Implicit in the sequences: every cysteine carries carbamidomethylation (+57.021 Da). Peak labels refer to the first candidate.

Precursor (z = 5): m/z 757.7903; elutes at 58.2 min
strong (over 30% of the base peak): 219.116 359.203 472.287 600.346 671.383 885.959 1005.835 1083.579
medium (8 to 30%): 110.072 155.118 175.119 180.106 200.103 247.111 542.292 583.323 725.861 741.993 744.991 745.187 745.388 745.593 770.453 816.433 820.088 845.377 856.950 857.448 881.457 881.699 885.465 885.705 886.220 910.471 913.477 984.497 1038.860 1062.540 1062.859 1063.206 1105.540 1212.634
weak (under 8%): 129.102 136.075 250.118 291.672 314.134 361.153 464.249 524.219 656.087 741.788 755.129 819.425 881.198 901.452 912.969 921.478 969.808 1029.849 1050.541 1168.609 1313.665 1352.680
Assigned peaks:
175.12	y1 +R
359.20	y3 +PS
180.11	y3(2+)
472.29	y4 +L
600.35	y5 +Q
671.38	y6 +A
770.45	y7 +V
1083.58	y10 +PTD
542.29	y10(2+)
1212.63	y11 +E
1313.67	y12 +T
725.86	y13(2+) +H
247.11	b2 +M(+15.99)V
361.15	b3 +N
524.22	b4 +Y
901.45	b22(3+)
1005.84	b25(3+) +PTD
1038.86	b26(3+) +V
1062.54	b27(3+) +A
583.32	y5-NH3
291.67	y5-H2O(2+)
219.12	a2
744.99	precursor-CH4SO(5+)
200.10	internal AQ
314.13	internal PTD
110.07	H immonium
136.08	Y immonium
745.19	precursor-CH4SO(5+) iso1
745.39	precursor-CH4SO(5+) iso2
745.59	precursor-CH4SO(5+) iso3
Peptide: M(+15.99)VNYIQMKLDLERETIELVHTEPTDVAQLPSR
Confidence in the match: 0.90
Modified residues: oxidation on M1
Molecular formula: C164H270N44O54S2
Explained intensity: 62%
Backbone bonds with an ion: 13 of 31
Protein match: Twinfilin-2 (TWF2, Q6IBS0)
Protein's organism: Homo sapiens
Measured neutral mass: 3783.915 Da
Stretches of unproven order: M1-V2, I5-V19, P23-D25, P30-S31

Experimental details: The sample comes from Homo sapiens. Digestion enzyme: trypsin. The technique used to fragment the peptides was HCD.